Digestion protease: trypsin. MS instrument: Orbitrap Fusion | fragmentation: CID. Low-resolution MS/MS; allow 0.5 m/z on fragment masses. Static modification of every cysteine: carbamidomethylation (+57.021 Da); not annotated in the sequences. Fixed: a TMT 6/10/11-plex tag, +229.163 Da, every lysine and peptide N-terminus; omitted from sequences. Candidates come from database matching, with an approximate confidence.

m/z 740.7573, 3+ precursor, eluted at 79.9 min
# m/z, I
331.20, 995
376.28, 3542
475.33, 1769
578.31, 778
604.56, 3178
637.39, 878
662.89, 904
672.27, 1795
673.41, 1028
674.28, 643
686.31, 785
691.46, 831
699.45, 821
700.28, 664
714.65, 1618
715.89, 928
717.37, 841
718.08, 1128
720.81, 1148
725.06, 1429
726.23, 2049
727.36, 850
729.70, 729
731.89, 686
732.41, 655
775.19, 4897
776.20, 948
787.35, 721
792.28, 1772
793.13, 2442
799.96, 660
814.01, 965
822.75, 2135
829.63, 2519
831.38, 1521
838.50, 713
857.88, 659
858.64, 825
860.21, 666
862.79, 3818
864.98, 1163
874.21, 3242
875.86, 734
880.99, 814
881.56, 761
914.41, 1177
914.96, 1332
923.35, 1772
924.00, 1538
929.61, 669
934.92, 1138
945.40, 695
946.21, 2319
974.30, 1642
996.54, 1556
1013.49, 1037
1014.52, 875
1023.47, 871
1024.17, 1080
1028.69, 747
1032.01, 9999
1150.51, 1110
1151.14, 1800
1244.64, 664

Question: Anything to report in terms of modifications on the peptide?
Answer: None to report.

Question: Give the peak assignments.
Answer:
- 331.20: y3+ +GVR
- 672.27: y6+ +LVE
- 787.35: y7+ +D
- 1013.49: y9+ +PE
- 686.31: y10++ +K
- 714.65: y11++ +G
- 857.88: y14++ +MGV
- 914.96: y15++ +L
- 637.39: b3+ +YLM
- 604.56: b7++
- 717.37: b9++ +PE
- 775.19: b10++ +D
- 831.38: b11++ +L
- 880.99: b12++ +V
- 945.40: b13++ +E
- 974.30: b14++ +G
- 1023.47: b15++ +V
- 673.41: y6+ 13C

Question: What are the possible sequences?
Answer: YLMGVGKPEDLVEGVR
Confidence in the match: 99%

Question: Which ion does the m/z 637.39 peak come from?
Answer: The peak at m/z 637.39 is b3+: the first 3 residues (YLM), charge 1+.

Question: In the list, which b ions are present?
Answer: b3, b7, b9, b10, b11, b12, b13, b14 and b15.

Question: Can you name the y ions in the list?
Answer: y3, y6, y7, y9, y10, y11, y14 and y15.

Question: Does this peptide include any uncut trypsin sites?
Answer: No missed cleavages.